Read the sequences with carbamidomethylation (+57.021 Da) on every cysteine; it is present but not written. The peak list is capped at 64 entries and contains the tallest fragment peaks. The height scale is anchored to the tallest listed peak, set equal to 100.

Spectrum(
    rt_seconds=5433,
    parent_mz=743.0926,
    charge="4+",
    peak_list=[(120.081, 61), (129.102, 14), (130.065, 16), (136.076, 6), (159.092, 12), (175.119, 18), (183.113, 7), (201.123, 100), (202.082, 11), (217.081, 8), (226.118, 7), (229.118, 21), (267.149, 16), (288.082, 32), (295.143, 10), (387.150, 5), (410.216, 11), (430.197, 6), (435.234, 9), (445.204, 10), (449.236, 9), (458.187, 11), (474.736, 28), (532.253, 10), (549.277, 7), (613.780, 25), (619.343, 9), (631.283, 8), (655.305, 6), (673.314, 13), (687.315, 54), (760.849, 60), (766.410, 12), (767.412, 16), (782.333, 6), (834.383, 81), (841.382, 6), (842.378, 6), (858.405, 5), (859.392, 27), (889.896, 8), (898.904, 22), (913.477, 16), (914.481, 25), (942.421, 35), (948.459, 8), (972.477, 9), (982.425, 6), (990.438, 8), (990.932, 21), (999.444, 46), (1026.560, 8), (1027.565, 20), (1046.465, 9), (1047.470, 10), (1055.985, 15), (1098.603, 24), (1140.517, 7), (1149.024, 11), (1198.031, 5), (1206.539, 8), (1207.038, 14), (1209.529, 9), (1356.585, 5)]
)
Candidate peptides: {"DLSNKDWLNSEFFFYDENRNPYR": "confident"}
Chemical formula: C135H185N35O42
Theoretical neutral mass: 2968.3416 Da
Error: -0.1 ppm
Matched intensity: 77%
Peak labels:
- 120.081: Imm-F
- 136.076: Imm-Y
- 159.092: Imm-W
- 175.119: y1
- 201.123: a2
- 202.082: internal SN
- 217.081: internal SE
- 229.118: b2
- 267.149: internal FF-CO
- 295.143: internal FF
- 410.216: y6(2+)
- 430.197: b4
- 435.234: y3
- 445.204: internal SNKD
- 474.736: y7(2+)
- 532.253: y8(2+)
- 549.277: y4
- 613.780: y9(2+)
- 655.305: b6-H2O
- 673.314: b6
- 687.315: y10(2+)
- 760.849: y11(2+)
- 834.383: y12(2+)
- 841.382: b7-H2O
- 842.378: b7-H2O iso1
- 859.392: b7
- 889.896: y13-H2O(2+)
- 898.904: y13(2+)
- 942.421: y14(2+)
- 948.459: y7
- 972.477: b8
- 990.438: y15-H2O(2+)
- 990.932: y15-NH3(2+)
- 999.444: y15(2+)
- 1046.465: y8-NH3
- 1047.470: y16-NH3(2+)
- 1055.985: y16(2+)
- 1140.517: y17-NH3(2+)
- 1149.024: y17(2+)
- 1198.031: y18-NH3(2+)
- 1206.539: y18(2+)
- 1207.038: y18(2+) iso1
- 1209.529: y9-NH3
- 1356.585: y10-NH3
Probably co-isolated: DGDVALFFGLSGTGK (2+), giving b3 288.082, b4 387.150, y5 449.236, b5 458.187, y7 619.343, y8 766.410, y9 913.477, y10 1026.560

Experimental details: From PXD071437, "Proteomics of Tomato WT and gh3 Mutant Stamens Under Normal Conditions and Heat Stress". The sample originates from Solanum lycopersicum. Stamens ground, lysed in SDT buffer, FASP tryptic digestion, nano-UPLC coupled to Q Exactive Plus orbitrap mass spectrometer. Experimental condition: strain: Micro-Tom; material: stamens from 10 mm floral buds. The protease here was trypsin.